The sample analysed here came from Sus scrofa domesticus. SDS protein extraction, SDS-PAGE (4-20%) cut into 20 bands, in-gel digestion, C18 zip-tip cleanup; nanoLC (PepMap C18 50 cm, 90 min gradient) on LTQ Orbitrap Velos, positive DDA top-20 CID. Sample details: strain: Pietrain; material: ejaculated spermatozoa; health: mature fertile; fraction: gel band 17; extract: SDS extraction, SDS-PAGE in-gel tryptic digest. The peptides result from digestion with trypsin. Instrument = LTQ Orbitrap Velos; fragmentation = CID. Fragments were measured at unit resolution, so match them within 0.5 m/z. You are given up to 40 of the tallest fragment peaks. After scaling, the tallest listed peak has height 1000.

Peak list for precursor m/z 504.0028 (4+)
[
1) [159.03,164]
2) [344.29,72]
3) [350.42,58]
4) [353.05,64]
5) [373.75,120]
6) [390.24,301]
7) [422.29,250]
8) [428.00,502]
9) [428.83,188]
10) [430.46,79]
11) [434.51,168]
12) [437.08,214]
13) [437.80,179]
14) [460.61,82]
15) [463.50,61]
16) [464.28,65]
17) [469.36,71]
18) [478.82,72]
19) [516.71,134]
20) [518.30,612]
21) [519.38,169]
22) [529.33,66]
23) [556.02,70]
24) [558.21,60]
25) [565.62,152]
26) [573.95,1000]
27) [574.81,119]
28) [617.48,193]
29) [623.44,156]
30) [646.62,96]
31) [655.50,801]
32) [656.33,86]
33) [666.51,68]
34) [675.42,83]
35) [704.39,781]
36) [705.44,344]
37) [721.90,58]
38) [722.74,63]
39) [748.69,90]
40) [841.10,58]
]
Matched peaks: y3 390.24 | y4 518.30 | y5 704.39 | b4 469.36 | b6²⁺ 350.42 | b9²⁺ 516.71 | b10²⁺ 573.95 | b11²⁺ 655.50 | b12²⁺ 748.69 | b14²⁺ 841.10 | b11-H2O²⁺ 646.62 | b8-H2O²⁺ or y6²⁺ 434.51 | immonium W 159.03 | y4 iso1 519.38 | y5 iso1 705.44
Potential peptides:
#1 KIVKETEGM(+15.99)NYWQGWK (0.99)
Modified residues: oxidation on M9 | Mass error: -0.2 ppm | Matched intensity: 61% | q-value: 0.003 | Observed mass: 2011.982 Da